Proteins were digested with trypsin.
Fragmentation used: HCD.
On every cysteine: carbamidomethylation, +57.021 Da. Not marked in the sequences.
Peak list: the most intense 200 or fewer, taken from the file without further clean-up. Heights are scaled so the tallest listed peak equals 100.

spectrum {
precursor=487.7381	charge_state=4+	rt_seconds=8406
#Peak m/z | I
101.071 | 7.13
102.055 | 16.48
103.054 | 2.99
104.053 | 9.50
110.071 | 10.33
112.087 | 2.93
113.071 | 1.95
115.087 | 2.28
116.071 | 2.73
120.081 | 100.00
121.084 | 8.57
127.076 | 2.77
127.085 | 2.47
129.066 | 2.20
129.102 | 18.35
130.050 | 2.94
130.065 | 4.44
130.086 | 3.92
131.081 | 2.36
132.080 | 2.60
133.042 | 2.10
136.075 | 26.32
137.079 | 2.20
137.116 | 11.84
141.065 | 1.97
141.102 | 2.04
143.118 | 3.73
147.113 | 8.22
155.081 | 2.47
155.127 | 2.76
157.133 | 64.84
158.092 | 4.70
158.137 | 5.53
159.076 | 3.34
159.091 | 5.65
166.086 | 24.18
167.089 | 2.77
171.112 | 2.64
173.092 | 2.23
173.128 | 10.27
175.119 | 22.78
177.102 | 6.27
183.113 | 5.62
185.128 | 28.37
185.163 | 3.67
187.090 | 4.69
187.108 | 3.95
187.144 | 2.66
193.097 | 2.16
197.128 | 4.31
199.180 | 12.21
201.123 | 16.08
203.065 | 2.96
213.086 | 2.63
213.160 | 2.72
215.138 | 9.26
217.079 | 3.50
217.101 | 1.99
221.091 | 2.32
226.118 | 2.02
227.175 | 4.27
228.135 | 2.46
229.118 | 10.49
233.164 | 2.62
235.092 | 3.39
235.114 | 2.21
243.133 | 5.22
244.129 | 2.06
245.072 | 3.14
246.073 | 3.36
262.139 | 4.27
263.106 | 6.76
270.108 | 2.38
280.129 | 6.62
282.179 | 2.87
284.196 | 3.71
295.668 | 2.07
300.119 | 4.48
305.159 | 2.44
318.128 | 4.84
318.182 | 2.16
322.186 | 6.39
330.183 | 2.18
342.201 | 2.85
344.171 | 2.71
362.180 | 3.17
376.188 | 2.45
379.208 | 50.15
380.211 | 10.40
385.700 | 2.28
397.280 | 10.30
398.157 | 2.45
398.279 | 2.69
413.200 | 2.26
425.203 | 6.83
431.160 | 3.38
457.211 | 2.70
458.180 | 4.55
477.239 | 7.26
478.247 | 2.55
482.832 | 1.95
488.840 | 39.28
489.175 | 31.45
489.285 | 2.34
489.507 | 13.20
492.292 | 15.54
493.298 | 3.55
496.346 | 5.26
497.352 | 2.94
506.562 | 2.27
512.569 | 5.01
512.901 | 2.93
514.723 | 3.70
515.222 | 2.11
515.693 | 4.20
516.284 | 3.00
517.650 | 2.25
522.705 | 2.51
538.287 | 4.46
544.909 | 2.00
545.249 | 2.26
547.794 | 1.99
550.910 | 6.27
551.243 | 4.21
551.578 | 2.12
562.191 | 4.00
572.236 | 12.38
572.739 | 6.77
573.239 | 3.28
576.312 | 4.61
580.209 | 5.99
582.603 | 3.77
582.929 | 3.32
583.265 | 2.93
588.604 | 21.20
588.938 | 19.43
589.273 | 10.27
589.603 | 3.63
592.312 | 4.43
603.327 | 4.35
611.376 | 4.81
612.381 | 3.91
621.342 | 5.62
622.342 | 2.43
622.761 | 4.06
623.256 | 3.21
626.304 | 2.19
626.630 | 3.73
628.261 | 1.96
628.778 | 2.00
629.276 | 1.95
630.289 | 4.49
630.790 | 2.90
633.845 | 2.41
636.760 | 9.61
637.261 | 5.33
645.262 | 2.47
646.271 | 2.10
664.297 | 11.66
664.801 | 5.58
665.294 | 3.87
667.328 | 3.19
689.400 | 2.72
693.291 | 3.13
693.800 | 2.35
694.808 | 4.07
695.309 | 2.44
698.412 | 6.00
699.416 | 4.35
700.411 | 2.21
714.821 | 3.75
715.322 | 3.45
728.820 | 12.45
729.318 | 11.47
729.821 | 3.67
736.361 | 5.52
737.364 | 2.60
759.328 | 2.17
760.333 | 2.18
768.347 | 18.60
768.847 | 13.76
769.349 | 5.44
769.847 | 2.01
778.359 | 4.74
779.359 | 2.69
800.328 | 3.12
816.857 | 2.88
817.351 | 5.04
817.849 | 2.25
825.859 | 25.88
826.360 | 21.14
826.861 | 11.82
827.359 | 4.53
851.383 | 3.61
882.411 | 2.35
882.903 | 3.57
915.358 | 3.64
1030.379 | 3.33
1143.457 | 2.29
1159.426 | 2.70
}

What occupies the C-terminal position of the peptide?
Arginine, symbol R.

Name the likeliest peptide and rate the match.
ALLDFERHDDDELGFR
Confidence in the match: confident, 99%

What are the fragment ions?
102.055 [E immonium], 110.071 [H immonium], 112.087 [R-NH3 immonium], 120.081 [F immonium], 121.084 [F immonium iso1], 143.118 [LG-CO internal], 157.133 [a2], 158.092 [y1-NH3], 158.137 [a2 iso1], 171.112 [LG internal], 175.119 [y1], 185.128 [b2], 199.180 [LL-CO internal], 201.123 [LD-CO internal], 215.138 [EL-CO internal], 227.175 [LL internal], 229.118 [LD internal], 243.133 [EL internal], 305.159 [y2-NH3], 318.182 [LGF internal], 322.186 [y2], 342.201 [LLD internal], 362.180 [y3-NH3], 376.188 [LDF internal], 379.208 [y3], 380.211 [y3 iso1], 492.292 [y4], 493.298 [y4 iso1], 512.569 [y12+++], 512.901 [y12+++ iso1], 550.910 [y13+++], 551.243 [y13+++ iso1], 551.578 [y13+++ iso2], 588.604 [y14+++], 588.938 [y14+++ iso1], 589.273 [y14+++ iso2], 589.603 [y14+++ iso3], 603.327 [y5-H2O], 626.304 [y15+++], 630.289 [y10++], 630.790 [y10++ iso1], 664.297 [b11++], 664.801 [b11++ iso1], 694.808 [y11++], 695.309 [y11++ iso1], 728.820 [b12++], 729.318 [b12++ iso1], 729.821 [b12++ iso2], 736.361 [y6], 737.364 [y6 iso1], 768.347 [y12++], 768.847 [y12++ iso1], 769.349 [y12++ iso2], 769.847 [y12++ iso3], 816.857 [y13-H2O++], 817.351 [y13-NH3++], 817.849 [y13-NH3++ iso1], 825.859 [y13++], 826.360 [y13++ iso1], 826.861 [y13++ iso2], 827.359 [y13++ iso3], 851.383 [y7]

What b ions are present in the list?
b2, b11 and b12.

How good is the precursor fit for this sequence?
The m/z calculates to 487.7353, so the error is +5.7 ppm.

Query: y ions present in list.
y1, y2, y3, y4, y6, y7, y10, y11, y12, y13, y14 and y15.